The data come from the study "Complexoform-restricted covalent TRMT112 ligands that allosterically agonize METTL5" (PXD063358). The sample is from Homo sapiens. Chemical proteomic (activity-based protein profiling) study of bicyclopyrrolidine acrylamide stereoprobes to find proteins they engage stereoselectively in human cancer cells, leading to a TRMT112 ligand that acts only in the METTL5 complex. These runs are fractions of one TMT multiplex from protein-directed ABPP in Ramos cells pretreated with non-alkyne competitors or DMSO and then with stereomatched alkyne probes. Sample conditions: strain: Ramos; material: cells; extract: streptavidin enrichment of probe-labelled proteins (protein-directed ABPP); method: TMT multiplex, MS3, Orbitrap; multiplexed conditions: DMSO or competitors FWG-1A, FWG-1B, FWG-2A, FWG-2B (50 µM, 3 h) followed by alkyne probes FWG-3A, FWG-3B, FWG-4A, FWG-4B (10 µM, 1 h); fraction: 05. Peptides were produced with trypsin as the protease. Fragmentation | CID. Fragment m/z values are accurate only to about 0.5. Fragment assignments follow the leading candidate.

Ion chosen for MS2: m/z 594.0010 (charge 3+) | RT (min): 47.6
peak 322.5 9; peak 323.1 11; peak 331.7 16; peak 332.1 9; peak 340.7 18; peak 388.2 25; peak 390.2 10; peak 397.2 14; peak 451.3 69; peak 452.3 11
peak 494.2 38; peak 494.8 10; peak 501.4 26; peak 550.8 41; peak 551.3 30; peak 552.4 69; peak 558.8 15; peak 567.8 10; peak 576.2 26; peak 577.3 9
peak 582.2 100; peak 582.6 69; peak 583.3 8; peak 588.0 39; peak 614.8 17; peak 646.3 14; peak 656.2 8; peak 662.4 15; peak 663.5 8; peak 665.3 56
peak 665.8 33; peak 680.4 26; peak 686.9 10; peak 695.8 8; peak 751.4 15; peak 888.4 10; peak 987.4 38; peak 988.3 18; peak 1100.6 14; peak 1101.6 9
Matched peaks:
451.3 y1+ +K[TMTpro]
552.4 y2+ +T
1100.6 y6+
550.8 y6++
680.4 b3+ +[TMTpro]-DFI
340.7 b3++
558.8 b6++ +QC[Carbamidomethyl]F
614.8 b7++ +L
665.8 b8++ +T
662.4 b3-H2O+
656.2 b8-H2O++
588.0 precursor-H2O+++
452.3 y1+ M+1
663.5 b3-H2O+ M+1
1101.6 y6+ M+1
Candidate peptides:
1) [TMTpro]-DFIQC[Carbamidomethyl]FLTK[TMTpro] - more likely than not
Observed mass: 1778.981 Da